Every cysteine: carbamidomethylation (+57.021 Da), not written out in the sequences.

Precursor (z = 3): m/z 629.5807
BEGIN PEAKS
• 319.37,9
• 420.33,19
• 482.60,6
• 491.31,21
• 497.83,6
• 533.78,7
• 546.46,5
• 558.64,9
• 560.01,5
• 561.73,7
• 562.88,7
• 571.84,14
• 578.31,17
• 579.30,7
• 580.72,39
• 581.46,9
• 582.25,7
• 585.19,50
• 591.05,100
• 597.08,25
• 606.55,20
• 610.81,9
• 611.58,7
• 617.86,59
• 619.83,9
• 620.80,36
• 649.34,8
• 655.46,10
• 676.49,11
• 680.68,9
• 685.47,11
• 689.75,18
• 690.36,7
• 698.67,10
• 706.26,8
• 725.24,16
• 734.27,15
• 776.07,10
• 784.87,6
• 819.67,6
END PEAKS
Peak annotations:
319.37 y3 +SGR
420.33 y4 +T
491.31 y5 +A
578.31 y6 +S
649.34 y7 +A
706.26 y8 +G
591.05 b10^2
619.83 b11^2 +G
655.46 b12^2 +A
734.27 b14^2 +SA
784.87 b15^2 +T
546.46 y12-H3PO4^2
606.55 b12-H3PO4^2
685.47 b14-H3PO4^2
776.07 b15-H2O^2
610.81 b11-H2O^2 or y13-H3PO4^2
597.08 parent-H3PO4^3
579.30 y6 iso1
Ranked matches:
1) S(ph)RTGSES(ph)SQTGASATSGR - 0.10
2) SRTGS(ph)ES(ph)SQTGASATSGR - 0.10
3) SRTGSES(ph)S(ph)QTGASATSGR - 0.10
4) S(ph)RTGSESS(ph)QTGASATSGR - 0.10
5) none of these - 0.60
The doubt is over which residue is modified.
Measured neutral mass: 1885.720 Da

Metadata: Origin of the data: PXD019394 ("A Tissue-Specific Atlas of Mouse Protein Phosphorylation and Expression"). The sample originates from Mus musculus. Conditions of this sample: run type: fraction series; material: testis; extract: phosphopeptides, SCX-IMAC enrichment; fraction: 6. enzyme=trypsin. Run on LTQ Orbitrap, fragmented with CID. Fragments were measured at unit resolution, so match them within 0.5 m/z.